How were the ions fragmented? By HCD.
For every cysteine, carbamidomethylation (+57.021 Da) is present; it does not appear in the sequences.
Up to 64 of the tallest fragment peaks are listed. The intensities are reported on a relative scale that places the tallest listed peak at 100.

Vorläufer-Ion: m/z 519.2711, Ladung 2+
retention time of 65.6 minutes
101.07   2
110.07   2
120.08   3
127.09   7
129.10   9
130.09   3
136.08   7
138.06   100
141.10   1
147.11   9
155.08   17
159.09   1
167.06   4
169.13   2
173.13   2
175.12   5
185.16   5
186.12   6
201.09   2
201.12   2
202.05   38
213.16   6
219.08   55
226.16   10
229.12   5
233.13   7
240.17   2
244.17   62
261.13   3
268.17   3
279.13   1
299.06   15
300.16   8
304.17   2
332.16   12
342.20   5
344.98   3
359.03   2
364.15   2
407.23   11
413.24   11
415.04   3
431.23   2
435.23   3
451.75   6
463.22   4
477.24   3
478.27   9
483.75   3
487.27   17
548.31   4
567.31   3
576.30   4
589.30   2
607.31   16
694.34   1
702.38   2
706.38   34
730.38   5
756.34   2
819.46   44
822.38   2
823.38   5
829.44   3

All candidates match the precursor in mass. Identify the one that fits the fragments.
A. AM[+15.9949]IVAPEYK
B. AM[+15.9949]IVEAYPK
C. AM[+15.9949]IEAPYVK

Option: B; peptide: AM[+15.9949]IVEAYPK.

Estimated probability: 0.99
What each peak is: 147.11 is y1+ +K | 244.17 is y2+ +P | 407.23 is y3+ +Y | 478.27 is y4+ +A | 607.31 is y5+ +E | 706.38 is y6+ +V | 819.46 is y7+ +I | 483.75 is y8++ +M[+15.9949] | 219.08 is b2+ +AM[+15.9949] | 332.16 is b3+ +I | 431.23 is b4+ +V | 129.10 is y1-H2O+ | 130.09 is y1-NH3+ | 226.16 is y2-H2O+ | 589.30 is y5-H2O+ | 451.75 is y8-CH4SO++ | 155.08 is b2-CH4SO+ | 268.17 is b3-CH4SO+ | 730.38 is b7-CH4SO+ | 304.17 is a3+ | 487.27 is p-CH4SO++ | 185.16 is int. IV-CO | 201.09 is int. EA | 201.12 is int. VE-CO | 213.16 is int. IV | 229.12 is int. VE | 233.13 is int. M[+15.9949]I-CO | 261.13 is int. M[+15.9949]I | 300.16 is int. VEA | 342.20 is int. IVE | 364.15 is int. EAY | 413.24 is int. IVEA | 463.22 is int. VEAY | 136.08 is imm. Y